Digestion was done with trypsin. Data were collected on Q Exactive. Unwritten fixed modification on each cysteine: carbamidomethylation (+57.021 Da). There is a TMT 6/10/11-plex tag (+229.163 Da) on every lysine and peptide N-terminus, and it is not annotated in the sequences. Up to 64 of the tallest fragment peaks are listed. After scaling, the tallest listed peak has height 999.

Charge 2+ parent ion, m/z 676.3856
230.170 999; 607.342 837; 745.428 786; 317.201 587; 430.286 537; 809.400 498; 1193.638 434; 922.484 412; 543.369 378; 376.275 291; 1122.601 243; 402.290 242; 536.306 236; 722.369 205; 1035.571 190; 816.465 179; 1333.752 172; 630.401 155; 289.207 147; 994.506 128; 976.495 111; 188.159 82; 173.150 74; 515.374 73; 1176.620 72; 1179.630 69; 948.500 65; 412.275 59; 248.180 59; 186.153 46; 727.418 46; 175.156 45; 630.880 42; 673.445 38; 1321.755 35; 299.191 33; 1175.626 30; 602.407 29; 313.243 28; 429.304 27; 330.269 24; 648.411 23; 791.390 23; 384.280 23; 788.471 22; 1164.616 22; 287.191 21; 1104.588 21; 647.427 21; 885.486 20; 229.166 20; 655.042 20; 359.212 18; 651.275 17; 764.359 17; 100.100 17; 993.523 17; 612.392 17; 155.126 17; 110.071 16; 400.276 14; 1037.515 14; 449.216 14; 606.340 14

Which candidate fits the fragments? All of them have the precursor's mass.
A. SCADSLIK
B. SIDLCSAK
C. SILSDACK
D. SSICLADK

It is C, SILSDACK. Matching b and y ions: 4 for A, 6 for B, 14 for C and 4 for D.

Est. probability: 0.99
Fragment assignments: y_1 +K = 376.275, y_2 +C = 536.306, y_3 +A = 607.342, y_4 +D = 722.369, y_5 +S = 809.400, y_6 +L = 922.484, y_7 +I = 1035.571, b_1 +S = 317.201, b_2 +I = 430.286, b_3 +L = 543.369, b_4 +S = 630.401, b_5 +D = 745.428, b_6 +A = 816.465, b_7 +C = 976.495, y_5-H2O = 791.390, b_2-H2O = 412.275, b_4-H2O = 612.392, b_5-H2O = 727.418, a_1 = 289.207, a_2 = 402.290, a_3 = 515.374, a_4 = 602.407, a_6 = 788.471, a_7 = 948.500, whole tag = 230.170